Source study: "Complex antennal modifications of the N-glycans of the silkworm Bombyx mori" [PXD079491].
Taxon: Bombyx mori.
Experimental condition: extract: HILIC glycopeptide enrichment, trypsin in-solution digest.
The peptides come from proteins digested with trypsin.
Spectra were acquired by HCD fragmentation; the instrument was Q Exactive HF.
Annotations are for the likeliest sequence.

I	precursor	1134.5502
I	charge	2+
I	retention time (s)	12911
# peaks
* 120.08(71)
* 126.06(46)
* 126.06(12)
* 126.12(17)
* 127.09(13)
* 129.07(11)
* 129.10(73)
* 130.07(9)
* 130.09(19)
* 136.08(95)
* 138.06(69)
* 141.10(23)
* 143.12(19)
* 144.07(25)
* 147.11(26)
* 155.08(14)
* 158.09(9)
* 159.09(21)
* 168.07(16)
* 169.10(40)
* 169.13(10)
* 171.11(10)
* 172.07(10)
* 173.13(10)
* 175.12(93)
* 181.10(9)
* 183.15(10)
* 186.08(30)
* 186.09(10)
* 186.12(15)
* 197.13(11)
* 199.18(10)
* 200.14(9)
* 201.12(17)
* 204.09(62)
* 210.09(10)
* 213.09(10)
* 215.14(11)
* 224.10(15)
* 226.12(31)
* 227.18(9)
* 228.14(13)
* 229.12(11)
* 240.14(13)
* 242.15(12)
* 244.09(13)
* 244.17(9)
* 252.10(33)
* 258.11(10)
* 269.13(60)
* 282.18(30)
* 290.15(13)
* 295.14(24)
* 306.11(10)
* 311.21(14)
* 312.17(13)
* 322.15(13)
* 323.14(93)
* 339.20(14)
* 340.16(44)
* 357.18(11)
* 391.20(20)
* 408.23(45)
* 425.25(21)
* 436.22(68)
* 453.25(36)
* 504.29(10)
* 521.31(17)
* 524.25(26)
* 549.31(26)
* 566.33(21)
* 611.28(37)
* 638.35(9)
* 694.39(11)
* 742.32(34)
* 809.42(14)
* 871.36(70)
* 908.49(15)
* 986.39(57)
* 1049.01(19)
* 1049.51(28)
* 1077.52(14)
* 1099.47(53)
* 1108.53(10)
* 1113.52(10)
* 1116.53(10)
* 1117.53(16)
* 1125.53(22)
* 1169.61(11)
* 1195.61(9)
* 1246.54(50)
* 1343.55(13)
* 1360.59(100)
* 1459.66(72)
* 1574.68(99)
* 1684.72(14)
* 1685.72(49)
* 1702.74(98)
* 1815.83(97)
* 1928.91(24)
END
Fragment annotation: 175.12 is y1 | 290.15 is y2 | 524.25 is y4 | 611.28 is y5 | 742.32 is y6 | 871.36 is y7 | 986.39 is y8 | 1099.47 is y9 | 1246.54 is y10 | 1360.59 is y11 | 1459.66 is y12 | 1574.68 is y13 | 1702.74 is y14 | 1815.83 is y15 | 1928.91 is y16 | 1049.01 is y18(2+) | 1077.52 is y19(2+) | 172.07 is b2 | 269.13 is b3 | 340.16 is b4 | 453.25 is b5 | 566.33 is b6 | 694.39 is b7 | 809.42 is b8 | 908.49 is b9 | 1169.61 is b11 | 158.09 is y1-NH3 | 1343.55 is y11-NH3 | 1684.72 is y14-H2O | 1685.72 is y14-NH3 | 252.10 is b3-NH3 | 322.15 is b4-H2O | 323.14 is b4-NH3 | 436.22 is b5-NH3 | 549.31 is b6-NH3 | 312.17 is a4 | 425.25 is a5 | 1125.53 is p-H2O(2+) | 127.09 is internal GP-CO | 141.10 is internal PA-CO | 155.08 is internal GP | 169.10 is internal PA | 199.18 is internal LL-CO | 201.12 is internal LD-CO | 226.12 is internal GPA | 227.18 is internal LL | 229.12 is internal LD | 242.15 is internal LQ | 244.09 is internal QD | 282.18 is internal PAL | 339.20 is internal GPAL | 357.18 is internal LQD | 638.35 is internal PALLQD | 120.08 is immonium F | 1049.51 is y18(2+) isotope
Call: NGPALLQDVNFLDEMSSFDR - confident, 99%
Modifications: none; Chemical formula: C98H150N26O34S; Error: +14.5 ppm; Matched intensity: 67%; Neutral mass: 2267.086 Da; Order not fixed by the main ion series: S17-F18